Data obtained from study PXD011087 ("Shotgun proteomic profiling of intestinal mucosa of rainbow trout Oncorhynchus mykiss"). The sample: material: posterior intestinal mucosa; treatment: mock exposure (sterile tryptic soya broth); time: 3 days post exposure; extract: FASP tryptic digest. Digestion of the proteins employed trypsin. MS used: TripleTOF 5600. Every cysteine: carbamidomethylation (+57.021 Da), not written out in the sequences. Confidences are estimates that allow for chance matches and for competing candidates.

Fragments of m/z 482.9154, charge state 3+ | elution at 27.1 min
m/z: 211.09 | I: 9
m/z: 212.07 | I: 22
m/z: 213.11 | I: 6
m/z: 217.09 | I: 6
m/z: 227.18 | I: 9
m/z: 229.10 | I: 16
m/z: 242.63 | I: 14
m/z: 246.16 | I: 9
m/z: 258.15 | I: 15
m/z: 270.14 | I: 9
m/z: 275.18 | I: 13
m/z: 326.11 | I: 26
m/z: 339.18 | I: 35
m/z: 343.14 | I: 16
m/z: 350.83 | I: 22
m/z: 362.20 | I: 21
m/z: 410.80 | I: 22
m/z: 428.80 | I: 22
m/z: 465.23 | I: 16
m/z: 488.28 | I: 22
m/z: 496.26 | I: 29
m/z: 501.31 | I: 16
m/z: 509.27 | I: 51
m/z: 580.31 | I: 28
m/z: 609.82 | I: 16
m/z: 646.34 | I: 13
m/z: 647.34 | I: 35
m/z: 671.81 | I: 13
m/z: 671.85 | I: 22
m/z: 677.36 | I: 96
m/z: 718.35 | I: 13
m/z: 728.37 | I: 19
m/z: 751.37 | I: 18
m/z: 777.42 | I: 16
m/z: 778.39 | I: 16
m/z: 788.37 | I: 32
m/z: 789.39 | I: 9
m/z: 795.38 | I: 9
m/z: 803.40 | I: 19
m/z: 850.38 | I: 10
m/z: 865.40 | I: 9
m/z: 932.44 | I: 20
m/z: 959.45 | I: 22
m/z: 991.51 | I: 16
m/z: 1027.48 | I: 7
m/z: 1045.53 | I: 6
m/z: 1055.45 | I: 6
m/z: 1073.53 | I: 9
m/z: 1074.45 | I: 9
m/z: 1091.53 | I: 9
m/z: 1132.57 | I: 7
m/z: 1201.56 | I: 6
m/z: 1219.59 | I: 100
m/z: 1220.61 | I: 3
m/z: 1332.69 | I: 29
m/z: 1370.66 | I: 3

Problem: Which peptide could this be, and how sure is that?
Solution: NNNIGKEPAFSQK - 0.99

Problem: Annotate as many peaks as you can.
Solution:
y3	362.20
y4	509.27
y5	580.31
y6	677.36
y6++	339.18
y9	991.51
y9++	496.26
y11++	609.82
y12	1332.69
b3	343.14
y2-NH3	258.15
y7-NH3	789.39
b2-NH3	212.07
b3-NH3	326.11